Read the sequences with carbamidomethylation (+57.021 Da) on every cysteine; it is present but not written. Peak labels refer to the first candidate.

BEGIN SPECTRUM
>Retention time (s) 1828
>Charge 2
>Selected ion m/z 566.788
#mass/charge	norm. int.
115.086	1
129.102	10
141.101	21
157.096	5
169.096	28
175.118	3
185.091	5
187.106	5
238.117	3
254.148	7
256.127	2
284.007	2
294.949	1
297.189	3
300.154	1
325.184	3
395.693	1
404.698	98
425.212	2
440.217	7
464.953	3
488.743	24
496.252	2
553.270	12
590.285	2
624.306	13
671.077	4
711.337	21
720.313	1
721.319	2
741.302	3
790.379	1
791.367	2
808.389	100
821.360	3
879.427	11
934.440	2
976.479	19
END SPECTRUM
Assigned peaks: 175.118 [y1]; 425.212 [y3]; 496.252 [y4]; 553.270 [y5]; 624.306 [y6]; 711.337 [y7]; 808.389 [y8]; 404.698 [y8 2+]; 879.427 [y9]; 440.217 [y9 2+]; 976.479 [y10]; 488.743 [y10 2+]; 157.096 [b2]; 254.148 [b3]; 325.184 [b4]; 790.379 [y8-H2O]; 791.367 [y8-NH3]; 395.693 [y8-H2O 2+]; 129.102 [a2]; 297.189 [a4]; 141.101 [PA-CO internal]; 169.096 [PA internal]; 185.091 [PS internal]; 238.117 [APS-H2O internal]; 256.127 [APS internal]
Best match: GVPAPSAGAYSR
Confidence in the match: very strong
Competing matches: -
Monoisotopic mass: 1131.5673 Da | Bond coverage: 9 of 11 | Species: Homo sapiens | Measured neutral mass: 1131.561 Da

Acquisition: Species: Homo sapiens. Precursor fragmentation: HCD.